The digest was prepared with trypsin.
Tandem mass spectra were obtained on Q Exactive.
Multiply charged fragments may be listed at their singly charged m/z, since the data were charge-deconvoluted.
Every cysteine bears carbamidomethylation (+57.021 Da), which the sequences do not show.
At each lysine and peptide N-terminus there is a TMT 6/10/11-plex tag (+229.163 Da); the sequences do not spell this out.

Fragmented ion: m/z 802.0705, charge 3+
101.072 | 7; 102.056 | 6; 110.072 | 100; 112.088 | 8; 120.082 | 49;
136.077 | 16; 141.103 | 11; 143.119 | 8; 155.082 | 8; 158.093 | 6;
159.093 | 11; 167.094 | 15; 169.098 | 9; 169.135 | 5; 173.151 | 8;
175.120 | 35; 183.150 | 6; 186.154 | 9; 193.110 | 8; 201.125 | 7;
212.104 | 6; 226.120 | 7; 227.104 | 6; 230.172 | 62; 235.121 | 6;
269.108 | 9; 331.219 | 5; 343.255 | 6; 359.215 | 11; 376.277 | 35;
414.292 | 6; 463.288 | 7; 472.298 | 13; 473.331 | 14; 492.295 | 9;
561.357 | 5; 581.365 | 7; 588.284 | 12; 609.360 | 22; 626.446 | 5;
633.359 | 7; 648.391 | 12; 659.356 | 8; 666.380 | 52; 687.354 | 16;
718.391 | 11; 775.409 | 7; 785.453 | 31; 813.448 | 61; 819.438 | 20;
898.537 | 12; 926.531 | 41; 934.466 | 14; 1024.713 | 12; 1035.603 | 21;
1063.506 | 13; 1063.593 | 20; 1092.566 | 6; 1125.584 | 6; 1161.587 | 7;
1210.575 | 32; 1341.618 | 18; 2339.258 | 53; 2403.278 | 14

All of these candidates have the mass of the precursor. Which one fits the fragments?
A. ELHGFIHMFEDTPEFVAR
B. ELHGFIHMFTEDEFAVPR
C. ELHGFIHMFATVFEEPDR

A, i.e. ELHGFIHMFEDTPEFVAR.

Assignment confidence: 0.99
Labelled peaks: 175.120: y1, 492.295: y4, 718.391: y6, 819.438: y7, 934.466: y8, 1063.506: y9, 1210.575: y10, 1341.618: y11, 359.215: b1, 472.298: b2, 609.360: b3, 666.380: b4, 813.448: b5, 926.531: b6, 1063.593: b7, 158.093: y1-NH3, 331.219: a1, 581.365: a3, 785.453: a5, 898.537: a6, 1035.603: a7, 227.104: internal PE, 269.108: internal HM, 102.056: E immonium, 110.072: H immonium, 112.088: R-NH3 immonium, 120.082: F immonium, 230.172: intact tag